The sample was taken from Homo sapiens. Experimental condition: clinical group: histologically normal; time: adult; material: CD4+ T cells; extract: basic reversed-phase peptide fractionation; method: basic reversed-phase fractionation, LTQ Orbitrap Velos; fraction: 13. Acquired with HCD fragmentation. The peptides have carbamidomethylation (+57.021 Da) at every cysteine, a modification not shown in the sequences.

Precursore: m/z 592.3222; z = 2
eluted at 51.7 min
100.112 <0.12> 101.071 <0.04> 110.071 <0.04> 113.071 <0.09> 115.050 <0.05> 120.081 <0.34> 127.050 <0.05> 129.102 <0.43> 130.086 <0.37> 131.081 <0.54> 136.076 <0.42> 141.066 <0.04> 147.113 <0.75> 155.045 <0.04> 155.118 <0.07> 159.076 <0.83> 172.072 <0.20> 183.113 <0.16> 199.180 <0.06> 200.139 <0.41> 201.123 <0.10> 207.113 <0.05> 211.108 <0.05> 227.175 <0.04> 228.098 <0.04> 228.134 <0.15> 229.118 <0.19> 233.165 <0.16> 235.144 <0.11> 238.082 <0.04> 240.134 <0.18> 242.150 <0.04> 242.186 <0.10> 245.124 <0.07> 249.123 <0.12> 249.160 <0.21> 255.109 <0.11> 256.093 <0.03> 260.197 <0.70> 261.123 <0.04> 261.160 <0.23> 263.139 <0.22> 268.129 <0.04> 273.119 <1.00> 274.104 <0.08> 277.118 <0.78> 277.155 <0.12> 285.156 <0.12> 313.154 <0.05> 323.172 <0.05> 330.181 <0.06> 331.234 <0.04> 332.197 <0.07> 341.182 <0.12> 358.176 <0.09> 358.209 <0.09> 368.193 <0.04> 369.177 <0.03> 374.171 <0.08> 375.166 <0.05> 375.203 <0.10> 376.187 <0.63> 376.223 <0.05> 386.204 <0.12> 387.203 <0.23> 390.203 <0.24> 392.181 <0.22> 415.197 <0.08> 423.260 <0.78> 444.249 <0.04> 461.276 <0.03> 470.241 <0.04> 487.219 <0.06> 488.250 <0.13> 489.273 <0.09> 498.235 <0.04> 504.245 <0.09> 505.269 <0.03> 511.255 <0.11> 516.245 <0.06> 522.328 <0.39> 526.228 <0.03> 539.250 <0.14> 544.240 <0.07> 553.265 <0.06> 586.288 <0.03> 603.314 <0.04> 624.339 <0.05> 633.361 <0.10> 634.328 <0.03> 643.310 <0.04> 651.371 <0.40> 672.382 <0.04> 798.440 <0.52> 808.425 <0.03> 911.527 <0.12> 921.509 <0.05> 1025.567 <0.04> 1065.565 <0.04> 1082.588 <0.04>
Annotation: 147.113 [y1], 260.197 [y2], 423.260 [y3], 522.328 [y4], 651.371 [y5], 798.440 [y6], 911.527 [y7], 1025.567 [y8], 1082.588 [y9], 159.076 [b2], 273.119 [b3], 386.204 [b4], 129.102 [y1-H2O], 130.086 [y1-NH3], 242.186 [y2-H2O], 633.361 [y5-H2O], 1065.565 [y9-NH3], 141.066 [b2-H2O], 255.109 [b3-H2O], 256.093 [b3-NH3], 368.193 [b4-H2O], 369.177 [b4-NH3], 516.245 [b5-NH3], 131.081 [a2], 245.124 [a3], 358.209 [a4], 172.072 [internal GN], 200.139 [internal NL-CO], 201.123 [internal EV-CO], 211.108 [internal EV-H2O], 228.134 [internal NL], 229.118 [internal EV], 233.165 [internal LF-CO], 235.144 [internal VY-CO], 249.123 [internal FE-CO], 249.160 [internal YL-CO], 261.160 [internal LF], 263.139 [internal VY], 277.118 [internal FE], 277.155 [internal YL], 285.156 [internal GNL], 358.176 [internal FEV-H2O], 374.171 [internal EVY-H2O], 375.203 [internal NLF], 376.187 [internal FEV], 376.223 [internal VYL], 390.203 [internal LFE], 392.181 [internal EVY], 489.273 [internal LFEV], 504.245 [internal NLFE], 505.269 [internal EVYL], 539.250 [internal FEVY], 120.081 [imm. F], 136.076 [imm. Y]
Candidate: TGNLFEVYLK
Probability: 99%
Elemental formula: C56H86N12O16
Calculated mass: 1182.6285 Da
Mass error: +1.2 ppm
Organism: Homo sapiens
Precursor neutral mass: 1182.630 Da